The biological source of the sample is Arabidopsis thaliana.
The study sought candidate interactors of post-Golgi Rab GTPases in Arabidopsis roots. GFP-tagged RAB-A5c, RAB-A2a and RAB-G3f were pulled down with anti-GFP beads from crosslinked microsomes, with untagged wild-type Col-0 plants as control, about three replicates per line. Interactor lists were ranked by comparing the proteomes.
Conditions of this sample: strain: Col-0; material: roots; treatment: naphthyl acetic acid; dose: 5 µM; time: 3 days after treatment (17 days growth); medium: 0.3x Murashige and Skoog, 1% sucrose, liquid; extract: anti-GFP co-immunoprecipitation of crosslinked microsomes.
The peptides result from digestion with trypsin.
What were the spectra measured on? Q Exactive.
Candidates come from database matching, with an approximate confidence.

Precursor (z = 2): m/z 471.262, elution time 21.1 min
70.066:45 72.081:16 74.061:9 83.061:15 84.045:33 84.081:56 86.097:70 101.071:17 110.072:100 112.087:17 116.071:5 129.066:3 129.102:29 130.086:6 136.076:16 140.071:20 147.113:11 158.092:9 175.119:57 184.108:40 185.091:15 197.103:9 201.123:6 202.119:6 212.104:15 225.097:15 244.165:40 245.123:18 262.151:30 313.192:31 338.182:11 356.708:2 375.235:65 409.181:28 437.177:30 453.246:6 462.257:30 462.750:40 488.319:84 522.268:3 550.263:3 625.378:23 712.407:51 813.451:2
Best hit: QTSHLISR
Est. probability: 99%
Formula: C39H68N14O13
Calculated mass: 940.5090 Da
Bonds covered: 7 of 7
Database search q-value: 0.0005
Neutral mass: 940.509 Da
Residues whose order the peaks leave open: none
Peak annotations:
mz,ion
74.061,Imm-T
84.045,Imm-Q-NH3
86.097,Imm-L/I
101.071,a1
110.072,Imm-H
112.087,Imm-R-NH3
158.092,y1-NH3
175.119,y1
197.103,internal-SH-CO
201.123,internal-IS
202.119,a2
212.104,b2-H2O
225.097,internal-SH
245.123,y2-NH3
262.151,y2
313.192,y5 2+
338.182,internal-SHL
356.708,y6 2+
375.235,y3
437.177,b4-NH3
462.257,parent-H2O 2+
462.750,parent-NH3 2+
488.319,y4
550.263,b5-NH3
625.378,y5
712.407,y6
813.451,y7